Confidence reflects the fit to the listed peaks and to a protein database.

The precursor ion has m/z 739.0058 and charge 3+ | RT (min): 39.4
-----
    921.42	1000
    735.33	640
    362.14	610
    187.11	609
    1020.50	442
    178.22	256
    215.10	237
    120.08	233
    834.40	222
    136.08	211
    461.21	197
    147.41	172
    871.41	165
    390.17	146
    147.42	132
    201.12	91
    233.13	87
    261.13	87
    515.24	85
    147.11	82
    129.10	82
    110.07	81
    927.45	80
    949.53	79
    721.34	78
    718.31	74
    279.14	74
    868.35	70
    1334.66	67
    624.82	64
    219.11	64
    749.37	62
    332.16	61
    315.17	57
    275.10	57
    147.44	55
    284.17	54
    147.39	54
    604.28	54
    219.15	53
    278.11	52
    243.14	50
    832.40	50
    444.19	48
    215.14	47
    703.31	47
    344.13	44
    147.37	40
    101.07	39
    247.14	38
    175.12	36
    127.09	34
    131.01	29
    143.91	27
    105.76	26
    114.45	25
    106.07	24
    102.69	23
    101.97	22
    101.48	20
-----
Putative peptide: DVM(+15.99)LENYSNLVSVGYC(+57.02)AHK
Estimated probability: 90%
Competing matches: none
Modified residues: oxidation on M3 and carbamidomethylation on C16
Chemical formula: C95H147N25O32S2
Monoisotopic mass: 2214.0085 Da
Share of listed intensity explained: 70%
Cleavages seen: 11 of 18
Peak annotations:
| m/z | ion |
|---|---|
| 147.11 | y1 |
| 284.17 | y2 |
| 515.24 | y4 |
| 735.33 | y6 |
| 834.40 | y7 |
| 921.42 | y8 |
| 461.21 | y8++ |
| 1020.50 | y9 |
| 1334.66 | y12 |
| 749.37 | y13++ |
| 927.45 | y16++ |
| 215.10 | b2 |
| 362.14 | b3 |
| 718.31 | b6 |
| 129.10 | y1-H2O |
| 344.13 | b3-H2O |
| 187.11 | a2 |
| 215.14 | internal-LE-CO |
| 233.13 | internal-M(+15.99)L-CO |
| 243.14 | internal-LE |
| 261.13 | internal-M(+15.99)L |
| 278.11 | internal-NY |
| 315.17 | internal-SNL |
| 390.17 | internal-M(+15.99)LE |
| 110.07 | H immonium |
| 136.08 | Y immonium |

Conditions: Sample details: run type: standard; material: synthetic tryptic peptide pool. Tandem mass spectra were obtained on Orbitrap Fusion ETD by means of HCD fragmentation. The peptides are synthetic standards.